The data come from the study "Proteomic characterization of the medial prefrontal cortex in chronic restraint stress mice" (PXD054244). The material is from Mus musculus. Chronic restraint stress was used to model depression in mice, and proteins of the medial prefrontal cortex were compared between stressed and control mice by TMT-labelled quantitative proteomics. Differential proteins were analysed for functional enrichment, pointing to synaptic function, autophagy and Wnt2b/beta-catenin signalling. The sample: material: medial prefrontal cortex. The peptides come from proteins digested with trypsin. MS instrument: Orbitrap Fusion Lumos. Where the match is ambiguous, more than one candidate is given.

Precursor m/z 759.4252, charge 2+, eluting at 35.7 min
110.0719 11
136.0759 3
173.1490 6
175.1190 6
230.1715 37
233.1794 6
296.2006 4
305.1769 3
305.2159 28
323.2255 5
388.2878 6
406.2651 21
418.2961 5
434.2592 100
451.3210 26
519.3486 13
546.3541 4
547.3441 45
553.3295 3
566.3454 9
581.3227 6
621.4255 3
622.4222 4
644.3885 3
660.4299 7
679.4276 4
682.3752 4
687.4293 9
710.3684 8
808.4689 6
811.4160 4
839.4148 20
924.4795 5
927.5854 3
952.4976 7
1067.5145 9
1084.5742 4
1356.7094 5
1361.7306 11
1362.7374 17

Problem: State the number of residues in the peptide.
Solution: The peptide has 7 residues.

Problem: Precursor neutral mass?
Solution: From (m/z − 1.00728) × 2 we get 1516.836 Da.

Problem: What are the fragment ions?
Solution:
ion	m/z
intact tag	305.2159
a1	406.2651
b1	434.2592
y1	451.3210
a2	553.3295
y2	566.3454
b2	581.3227
y3	679.4276
a3	682.3752
b3	710.3684
y4	808.4689
a4	811.4160
b4	839.4148
b5	952.4976
b6	1067.5145
y6	1084.5742

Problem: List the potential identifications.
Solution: (tmtpro)-EFEEIDK(tmtpro), very high, 99%

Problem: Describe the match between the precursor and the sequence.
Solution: theoretical_mz=759.4208; error=+5.8 ppm.